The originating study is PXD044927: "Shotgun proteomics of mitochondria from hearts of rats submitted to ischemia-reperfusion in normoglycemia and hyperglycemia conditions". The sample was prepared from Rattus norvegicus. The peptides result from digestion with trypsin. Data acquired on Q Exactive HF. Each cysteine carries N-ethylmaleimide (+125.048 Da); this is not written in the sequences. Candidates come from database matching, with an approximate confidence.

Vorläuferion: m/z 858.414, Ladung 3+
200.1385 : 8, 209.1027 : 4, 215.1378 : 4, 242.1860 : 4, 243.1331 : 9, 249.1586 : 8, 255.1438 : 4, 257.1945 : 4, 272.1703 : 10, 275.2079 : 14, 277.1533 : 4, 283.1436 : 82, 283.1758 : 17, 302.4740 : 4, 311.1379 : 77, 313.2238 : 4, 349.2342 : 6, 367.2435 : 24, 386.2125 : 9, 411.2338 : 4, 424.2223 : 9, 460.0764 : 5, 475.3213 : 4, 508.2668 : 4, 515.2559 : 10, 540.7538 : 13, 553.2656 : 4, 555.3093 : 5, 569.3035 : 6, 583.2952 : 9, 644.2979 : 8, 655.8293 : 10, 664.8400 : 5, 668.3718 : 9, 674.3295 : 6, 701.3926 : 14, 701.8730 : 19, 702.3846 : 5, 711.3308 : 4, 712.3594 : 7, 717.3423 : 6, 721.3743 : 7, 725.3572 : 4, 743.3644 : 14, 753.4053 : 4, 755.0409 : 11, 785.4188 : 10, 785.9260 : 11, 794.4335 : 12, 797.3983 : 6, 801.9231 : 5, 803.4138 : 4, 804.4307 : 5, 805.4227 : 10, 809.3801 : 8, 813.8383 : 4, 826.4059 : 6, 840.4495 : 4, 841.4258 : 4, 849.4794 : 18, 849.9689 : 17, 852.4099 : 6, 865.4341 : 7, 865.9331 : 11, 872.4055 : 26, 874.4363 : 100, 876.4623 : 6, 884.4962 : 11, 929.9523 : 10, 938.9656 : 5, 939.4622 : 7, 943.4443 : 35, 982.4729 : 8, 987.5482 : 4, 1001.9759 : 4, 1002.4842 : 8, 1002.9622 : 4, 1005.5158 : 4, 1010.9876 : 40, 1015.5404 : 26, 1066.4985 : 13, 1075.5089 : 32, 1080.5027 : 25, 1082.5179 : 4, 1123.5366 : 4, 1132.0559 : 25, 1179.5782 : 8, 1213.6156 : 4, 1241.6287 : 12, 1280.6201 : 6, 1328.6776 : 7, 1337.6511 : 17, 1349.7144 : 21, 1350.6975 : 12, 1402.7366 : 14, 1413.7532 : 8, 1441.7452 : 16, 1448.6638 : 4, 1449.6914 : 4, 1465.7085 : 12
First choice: FYIEGSEPGKQGTVHAEVEENPR [99%]
Calculated mass: 2572.2194 Da
Share of listed intensity explained: 61%
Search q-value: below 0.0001
Source protein: Mitochondrial import inner membrane translocase subunit Tim21 (Timm21, Q5U2X7)
Species: Rattus norvegicus
Neutral mass: 2572.220 Da
Residues whose order the peaks leave open: F1-Y2, P8-G9, P22-R23
Matched peaks:
209.1027 int HA
215.1378 int IE-CO
243.1331 int IE
249.1586 int YI-CO
255.1438 y2-NH3
272.1703 y2
277.1533 int YI
283.1436 a2
283.1758 int PGK
311.1379 b2
386.2125 y3
411.2338 int PGKQ
424.2223 b3
515.2559 y4
540.7538 y9++
553.2656 b4
569.3035 int PGKQGT
644.2979 y5
717.3423 y20+++
725.3572 y6-H2O
743.3644 y6
797.3983 y14++
852.4099 prec-H2O+++
865.4341 y16-H2O++
865.9331 y16-NH3++
872.4055 y7
874.4363 y16++
929.9523 y17-H2O++
938.9656 y17++
939.4622 y17++ M+1
943.4443 y8
982.4729 y18++
1001.9759 y19-H2O++
1002.4842 y19-NH3++
1010.9876 y19++
1066.4985 y20-H2O++
1075.5089 y20++
1080.5027 y9
1123.5366 y21-NH3++
1132.0559 y21++
1179.5782 y10
1280.6201 y11
1337.6511 y12
1448.6638 y13-NH3
1465.7085 y13
Likely also present: LPRPPPPEMPESLKK [z=2] - y2 275.2079, b3 367.2435, y4 475.3213, b8 884.4962, b9 1015.5404, b11 1241.6287, y12 1349.7144, b13 1441.7452